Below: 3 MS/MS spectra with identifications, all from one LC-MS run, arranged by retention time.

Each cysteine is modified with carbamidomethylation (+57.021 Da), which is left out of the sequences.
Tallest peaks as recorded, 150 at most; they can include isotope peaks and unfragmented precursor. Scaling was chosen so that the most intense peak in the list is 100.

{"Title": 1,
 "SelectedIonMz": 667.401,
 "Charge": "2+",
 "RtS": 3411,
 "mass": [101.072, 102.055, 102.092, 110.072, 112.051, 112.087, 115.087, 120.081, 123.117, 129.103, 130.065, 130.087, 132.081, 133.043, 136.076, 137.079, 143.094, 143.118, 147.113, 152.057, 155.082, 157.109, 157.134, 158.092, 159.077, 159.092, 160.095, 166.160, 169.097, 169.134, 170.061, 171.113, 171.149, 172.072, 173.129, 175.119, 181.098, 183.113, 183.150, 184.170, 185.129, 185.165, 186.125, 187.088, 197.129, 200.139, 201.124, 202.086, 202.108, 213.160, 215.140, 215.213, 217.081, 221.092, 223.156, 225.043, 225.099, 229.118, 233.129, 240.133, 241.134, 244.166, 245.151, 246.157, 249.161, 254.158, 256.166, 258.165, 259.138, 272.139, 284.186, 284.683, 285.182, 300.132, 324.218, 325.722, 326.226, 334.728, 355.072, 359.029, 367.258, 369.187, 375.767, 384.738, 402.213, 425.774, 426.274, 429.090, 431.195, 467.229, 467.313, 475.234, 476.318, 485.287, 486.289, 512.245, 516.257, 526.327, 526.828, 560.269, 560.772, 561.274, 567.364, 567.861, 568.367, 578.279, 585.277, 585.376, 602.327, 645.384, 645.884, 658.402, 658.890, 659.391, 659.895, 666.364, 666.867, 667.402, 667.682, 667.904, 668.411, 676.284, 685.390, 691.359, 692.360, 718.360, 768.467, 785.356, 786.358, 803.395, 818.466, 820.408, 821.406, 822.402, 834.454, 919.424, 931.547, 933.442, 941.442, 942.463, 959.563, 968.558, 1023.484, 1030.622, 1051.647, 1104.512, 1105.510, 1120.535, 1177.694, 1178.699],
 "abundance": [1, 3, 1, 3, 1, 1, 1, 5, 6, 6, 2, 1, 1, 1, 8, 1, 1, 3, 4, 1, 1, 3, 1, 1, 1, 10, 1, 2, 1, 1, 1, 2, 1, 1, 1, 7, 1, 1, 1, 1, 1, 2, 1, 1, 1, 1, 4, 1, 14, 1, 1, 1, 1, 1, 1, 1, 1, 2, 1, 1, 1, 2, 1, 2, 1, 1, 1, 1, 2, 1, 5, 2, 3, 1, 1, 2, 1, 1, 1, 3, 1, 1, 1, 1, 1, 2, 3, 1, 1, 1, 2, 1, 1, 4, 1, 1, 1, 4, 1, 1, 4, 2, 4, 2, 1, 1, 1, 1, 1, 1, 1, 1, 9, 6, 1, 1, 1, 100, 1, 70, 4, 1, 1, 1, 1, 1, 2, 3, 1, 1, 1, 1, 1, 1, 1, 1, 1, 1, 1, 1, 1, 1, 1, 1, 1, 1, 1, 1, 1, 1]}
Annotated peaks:
m/z 667.402: parent^2
m/z 667.904: parent^2 iso1
m/z 658.890: parent-17^2
m/z 175.119: y(1)
m/z 659.391: parent-17^2 iso1
m/z 120.081: imm F
m/z 668.411: parent^2 iso2
m/z 157.109: y(1)-18
m/z 259.138: y(2)-17
m/z 658.402: parent-18^2
m/z 1177.694: y(11)
m/z 112.087: imm R-17
m/z 158.092: y(1)-17
m/z 959.563: b(9)
m/z 1178.699: y(11) iso1
m/z 818.466: y(8)
m/z 1030.622: y(10)
m/z 931.547: y(9)
m/z 659.895: parent-17^2 iso2
Putative peptide: RFVLLSSVGVTR
Match probability: 90%

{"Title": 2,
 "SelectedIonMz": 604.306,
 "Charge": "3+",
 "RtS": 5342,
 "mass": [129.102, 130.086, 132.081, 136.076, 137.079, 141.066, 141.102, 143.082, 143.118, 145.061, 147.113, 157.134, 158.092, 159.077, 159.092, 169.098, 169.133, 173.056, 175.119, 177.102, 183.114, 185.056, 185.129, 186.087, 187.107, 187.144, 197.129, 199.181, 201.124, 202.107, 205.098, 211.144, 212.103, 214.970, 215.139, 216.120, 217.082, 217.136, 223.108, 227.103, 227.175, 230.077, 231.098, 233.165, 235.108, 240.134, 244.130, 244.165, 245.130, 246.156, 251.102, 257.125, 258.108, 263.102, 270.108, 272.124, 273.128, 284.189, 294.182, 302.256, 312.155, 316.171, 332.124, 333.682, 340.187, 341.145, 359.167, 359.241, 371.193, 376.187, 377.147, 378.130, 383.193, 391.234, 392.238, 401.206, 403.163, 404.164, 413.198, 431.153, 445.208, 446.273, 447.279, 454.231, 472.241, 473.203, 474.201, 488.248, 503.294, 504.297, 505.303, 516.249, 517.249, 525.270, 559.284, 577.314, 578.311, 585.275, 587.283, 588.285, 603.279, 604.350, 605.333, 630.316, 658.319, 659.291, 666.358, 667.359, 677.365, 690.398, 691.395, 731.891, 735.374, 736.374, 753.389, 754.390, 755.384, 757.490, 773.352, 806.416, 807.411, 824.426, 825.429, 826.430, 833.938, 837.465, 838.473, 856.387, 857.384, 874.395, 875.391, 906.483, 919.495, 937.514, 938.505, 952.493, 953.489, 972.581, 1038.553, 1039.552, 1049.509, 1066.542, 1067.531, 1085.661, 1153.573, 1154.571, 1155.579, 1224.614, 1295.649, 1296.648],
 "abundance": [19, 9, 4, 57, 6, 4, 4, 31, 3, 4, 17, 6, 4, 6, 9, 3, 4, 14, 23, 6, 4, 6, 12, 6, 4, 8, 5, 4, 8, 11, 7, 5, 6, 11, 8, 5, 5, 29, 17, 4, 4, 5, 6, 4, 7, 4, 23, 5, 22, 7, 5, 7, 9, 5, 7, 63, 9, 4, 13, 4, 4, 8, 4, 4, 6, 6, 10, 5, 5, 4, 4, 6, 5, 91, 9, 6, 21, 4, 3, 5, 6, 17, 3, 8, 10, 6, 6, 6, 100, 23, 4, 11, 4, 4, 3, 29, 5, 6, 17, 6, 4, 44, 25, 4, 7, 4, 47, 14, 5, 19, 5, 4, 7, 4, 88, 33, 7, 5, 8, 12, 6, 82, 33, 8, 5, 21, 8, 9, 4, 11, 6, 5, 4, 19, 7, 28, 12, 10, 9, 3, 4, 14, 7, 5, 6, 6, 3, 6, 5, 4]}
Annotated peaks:
m/z 503.294: y(5)
m/z 753.389: y(7)
m/z 824.426: y(8)
m/z 272.124: b(3)
m/z 136.076: imm Y
m/z 666.358: y(6)
m/z 825.429: y(8) iso1
m/z 754.390: y(7) iso1
m/z 143.082: int AA
m/z 217.136: int ML-28
m/z 504.297: y(5) iso1
m/z 175.119: y(1)
m/z 244.130: a(3)
m/z 245.130: int ML
m/z 403.163: b(4)
m/z 937.514: y(9)
m/z 446.273: y(4)
m/z 587.283: b(6)
m/z 223.108: int SY-28
m/z 173.056: b(2)
m/z 667.359: y(6) iso1
m/z 806.416: y(8)-18
m/z 185.129: int LA
m/z 516.249: b(5)
m/z 874.395: b(9)
m/z 1038.553: y(10)
m/z 258.108: int AAD
m/z 273.128: b(3) iso1
m/z 856.387: b(9)-18
m/z 826.430: y(8) iso2
m/z 201.124: int SL
m/z 316.171: int MLA
m/z 215.139: int TL
m/z 187.144: int TL-28
m/z 773.352: b(8)
m/z 246.156: y(2)
m/z 658.319: b(7)
m/z 735.374: y(7)-18
m/z 1153.573: y(11)
m/z 1224.614: y(12)
m/z 875.391: b(9) iso1
m/z 401.206: int ADTL
m/z 157.134: int LA-28
m/z 159.077: int AS
m/z 1154.571: y(11) iso1
m/z 137.079: imm Y iso1
m/z 588.285: b(6) iso1
m/z 1295.649: y(13)
m/z 371.193: int LAAD
m/z 251.102: int SY
m/z 217.082: int DT
m/z 359.241: y(3)
m/z 197.129: int TL-18
m/z 333.682: y(6)^2
m/z 158.092: y(1)-17
m/z 145.061: a(2)
m/z 857.384: b(9)-18 iso1
m/z 919.495: y(9)-18
m/z 505.303: y(5) iso2
m/z 141.066: int AS-18
m/z 1296.648: y(13) iso1
m/z 404.164: b(4) iso1
m/z 517.249: b(5) iso1
m/z 736.374: y(7)-18 iso1
m/z 183.114: int SL-18
m/z 1155.579: y(11) iso2
m/z 1039.552: y(10) iso1
m/z 447.279: y(4) iso1
Putative peptide: DGVMLAADTLASYGSLAR
Match probability: 99%

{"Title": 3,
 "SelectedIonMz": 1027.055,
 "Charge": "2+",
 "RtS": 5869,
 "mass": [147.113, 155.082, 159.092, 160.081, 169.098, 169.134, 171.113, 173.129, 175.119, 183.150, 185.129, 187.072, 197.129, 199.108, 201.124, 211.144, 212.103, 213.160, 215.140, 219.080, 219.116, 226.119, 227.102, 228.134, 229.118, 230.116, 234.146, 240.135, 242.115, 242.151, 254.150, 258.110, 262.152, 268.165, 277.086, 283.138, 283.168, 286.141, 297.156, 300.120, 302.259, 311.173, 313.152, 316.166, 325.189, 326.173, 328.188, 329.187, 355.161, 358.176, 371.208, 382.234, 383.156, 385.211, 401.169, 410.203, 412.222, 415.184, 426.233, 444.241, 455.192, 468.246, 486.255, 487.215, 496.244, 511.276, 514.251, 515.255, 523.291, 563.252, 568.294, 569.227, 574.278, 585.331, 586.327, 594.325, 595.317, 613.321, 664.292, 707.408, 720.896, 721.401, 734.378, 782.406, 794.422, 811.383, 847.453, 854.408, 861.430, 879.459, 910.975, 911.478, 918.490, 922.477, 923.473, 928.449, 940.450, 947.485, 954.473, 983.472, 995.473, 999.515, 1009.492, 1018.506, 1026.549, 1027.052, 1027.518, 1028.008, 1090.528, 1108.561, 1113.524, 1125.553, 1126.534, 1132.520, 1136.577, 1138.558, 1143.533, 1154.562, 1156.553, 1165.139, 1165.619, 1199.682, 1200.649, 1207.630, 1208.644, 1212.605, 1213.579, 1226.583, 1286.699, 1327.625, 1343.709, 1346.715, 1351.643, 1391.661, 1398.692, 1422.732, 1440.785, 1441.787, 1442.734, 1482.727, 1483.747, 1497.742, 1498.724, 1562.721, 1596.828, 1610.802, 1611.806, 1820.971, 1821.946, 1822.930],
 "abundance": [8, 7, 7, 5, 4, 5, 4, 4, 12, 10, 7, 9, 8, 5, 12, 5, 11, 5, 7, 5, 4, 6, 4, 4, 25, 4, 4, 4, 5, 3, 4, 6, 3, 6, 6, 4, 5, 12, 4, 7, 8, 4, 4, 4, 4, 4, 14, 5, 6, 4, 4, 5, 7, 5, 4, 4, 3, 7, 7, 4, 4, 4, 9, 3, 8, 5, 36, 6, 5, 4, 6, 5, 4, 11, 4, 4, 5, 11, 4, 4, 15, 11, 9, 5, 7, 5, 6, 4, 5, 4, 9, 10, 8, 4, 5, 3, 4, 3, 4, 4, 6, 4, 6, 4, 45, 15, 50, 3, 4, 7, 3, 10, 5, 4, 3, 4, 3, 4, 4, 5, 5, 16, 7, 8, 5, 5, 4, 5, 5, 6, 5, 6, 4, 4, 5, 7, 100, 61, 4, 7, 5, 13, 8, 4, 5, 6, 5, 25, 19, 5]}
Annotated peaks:
m/z 1440.785: y(14)
m/z 1441.787: y(14) iso1
m/z 514.251: b(5)
m/z 229.118: b(2)
m/z 1199.682: y(11)
m/z 720.896: y(14)^2
m/z 1027.052: parent^2
m/z 328.188: b(3)
m/z 201.124: a(2)
m/z 286.141: int VEG
m/z 721.401: y(14)^2 iso1
m/z 613.321: b(6)
m/z 734.378: y(6)
m/z 486.255: a(5)
m/z 496.244: b(5)-18
m/z 918.490: y(8)
m/z 147.113: y(1)
m/z 159.092: imm W
m/z 847.453: y(7)
m/z 515.255: b(5) iso1
m/z 523.291: int PGSPAL
m/z 1286.699: y(12)
m/z 242.115: int PGS
m/z 385.211: int VEGV
m/z 595.317: b(6)-18
m/z 1343.709: y(13)
m/z 311.173: int GVPG
m/z 234.146: y(2)
m/z 254.150: int GVP
m/z 410.203: int PGSPA
m/z 313.152: int GSPA
Putative peptide: DLVEGVPGSPALALSQWVSK
Match probability: 99%

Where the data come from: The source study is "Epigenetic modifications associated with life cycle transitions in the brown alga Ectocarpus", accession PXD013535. Sample origin: Ectocarpus siliculosus. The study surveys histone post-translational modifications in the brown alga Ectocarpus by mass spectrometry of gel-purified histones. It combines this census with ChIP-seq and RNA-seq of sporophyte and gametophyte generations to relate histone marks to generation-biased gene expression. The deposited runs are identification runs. Histones acid-extracted from isolated nuclei, TCA-precipitated, separated on 14% SDS-PAGE; bands excised and digested with trypsin/LysC (or chymotrypsin, ArgC, elastase); nanoLC-MS/MS on Q Exactive HF-X or TripleTOF 6600, Mascot search. The digest was prepared with trypsin. Fragmentation by HCD; spectra measured on Q Exactive HF-X.